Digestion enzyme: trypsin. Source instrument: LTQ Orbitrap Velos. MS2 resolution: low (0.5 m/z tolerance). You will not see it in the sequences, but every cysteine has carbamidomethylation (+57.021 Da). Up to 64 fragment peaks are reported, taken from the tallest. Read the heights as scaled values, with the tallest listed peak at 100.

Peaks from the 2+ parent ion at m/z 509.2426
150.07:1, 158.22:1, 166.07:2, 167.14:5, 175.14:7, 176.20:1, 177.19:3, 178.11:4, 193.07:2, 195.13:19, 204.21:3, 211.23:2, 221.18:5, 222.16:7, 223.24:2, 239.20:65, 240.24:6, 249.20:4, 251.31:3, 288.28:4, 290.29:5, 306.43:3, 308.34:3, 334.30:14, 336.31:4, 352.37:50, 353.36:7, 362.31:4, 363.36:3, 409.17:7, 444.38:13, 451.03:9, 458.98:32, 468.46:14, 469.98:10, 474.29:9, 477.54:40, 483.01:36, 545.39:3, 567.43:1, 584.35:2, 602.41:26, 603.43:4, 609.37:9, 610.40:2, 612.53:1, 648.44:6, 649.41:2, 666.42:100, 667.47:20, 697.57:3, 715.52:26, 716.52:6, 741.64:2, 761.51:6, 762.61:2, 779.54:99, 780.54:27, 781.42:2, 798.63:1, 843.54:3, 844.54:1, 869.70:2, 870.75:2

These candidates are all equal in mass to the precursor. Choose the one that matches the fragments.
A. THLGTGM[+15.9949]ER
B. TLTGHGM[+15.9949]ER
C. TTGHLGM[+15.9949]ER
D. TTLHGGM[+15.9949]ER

Option A. How many b and y ions does each candidate match? 11 for A, 5 for B, 5 for C and 5 for D.

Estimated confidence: confident, 99%
Fragment ions: {"666.42": "y6", "779.54": "y7", "239.20": "b2", "352.37": "b3", "458.98": "y8++", "780.54": "y7 M+1", "667.47": "y6 M+1", "334.30": "b3-H2O", "451.03": "y3", "609.37": "y5", "409.17": "b4", "175.14": "y1", "353.36": "b3 M+1", "761.51": "y7-H2O", "648.44": "y6-H2O", "221.18": "b2-H2O", "843.54": "b8", "762.61": "y7-H2O M+1", "211.23": "a2", "610.40": "y5 M+1", "844.54": "b8 M+1"}